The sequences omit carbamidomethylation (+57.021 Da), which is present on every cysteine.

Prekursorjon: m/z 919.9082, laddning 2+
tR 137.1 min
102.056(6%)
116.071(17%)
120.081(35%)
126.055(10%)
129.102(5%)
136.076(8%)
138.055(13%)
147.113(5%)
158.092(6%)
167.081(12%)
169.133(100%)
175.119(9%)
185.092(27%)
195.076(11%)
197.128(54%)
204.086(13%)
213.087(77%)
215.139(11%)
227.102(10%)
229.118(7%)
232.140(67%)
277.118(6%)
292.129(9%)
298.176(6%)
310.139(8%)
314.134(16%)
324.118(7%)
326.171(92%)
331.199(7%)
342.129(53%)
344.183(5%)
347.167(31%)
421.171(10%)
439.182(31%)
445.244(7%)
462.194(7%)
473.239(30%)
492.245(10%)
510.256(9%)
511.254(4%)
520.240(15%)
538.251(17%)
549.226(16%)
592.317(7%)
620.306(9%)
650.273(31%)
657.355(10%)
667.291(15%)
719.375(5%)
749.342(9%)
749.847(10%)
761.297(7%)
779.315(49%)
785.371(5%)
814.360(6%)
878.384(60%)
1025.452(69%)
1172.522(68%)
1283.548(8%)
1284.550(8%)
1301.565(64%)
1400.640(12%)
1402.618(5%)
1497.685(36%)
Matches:
#1 [Delta:H(2)C(2)]-EGEPVEFFVETSDDGR - probable, 85%
#2 something unlisted - unlikely, 15%
Modifications: an acetaldehyde adduct on the N-terminus
Calculated monoisotopic mass: 1837.8006 Da
Precursor mass error: +0.7 ppm
Matched intensity: 87%
Cleavages seen: 14 of 15
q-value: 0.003
From protein: CSD domain-containing protein (D9Q98_000111, A0A9D4TXJ4)
Taxon: Chlorella vulgaris
Order taken from the database: E1-G2
Interpreted peaks: 102.056 = imm. E | 120.081 = imm. F | 158.092 = y1-NH3 | 169.133 = PV-CO internal | 175.119 = y1 | 185.092 = a2 | 195.076 = b2-H2O | 197.128 = PV internal | 213.087 = b2 | 227.102 = EP internal | 229.118 = VE internal | 232.140 = y2 | 277.118 = EF internal | 314.134 = a3 | 324.118 = b3-H2O | 326.171 = EPV internal | 342.129 = b3 | 347.167 = y3 | 421.171 = b4-H2O | 439.182 = b4 | 462.194 = y4 | 473.239 = PVEF internal | 510.256 = a5 | 520.240 = b5-H2O | 538.251 = b5 | 549.226 = y5 | 620.306 = PVEFF internal | 650.273 = y6 | 667.291 = b6 | 719.375 = PVEFFV internal | 749.342 = y13++ | 749.847 = y13++ 13C | 779.315 = y7 | 814.360 = b7 | 878.384 = y8 | 1025.452 = y9 | 1172.522 = y10 | 1283.548 = y11-H2O | 1284.550 = y11-H2O 13C | 1301.565 = y11 | 1400.640 = y12 | 1497.685 = y13

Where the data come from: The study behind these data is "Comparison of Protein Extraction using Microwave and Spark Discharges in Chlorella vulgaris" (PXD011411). The origin of the sample is Chlorella vulgaris. Recorded for this sample: material: whole cells; treatment: spark discharge; extract: pellet; time: directly processed. Enzyme: trypsin. Mass spectrometer Q Exactive, fragmentation HCD.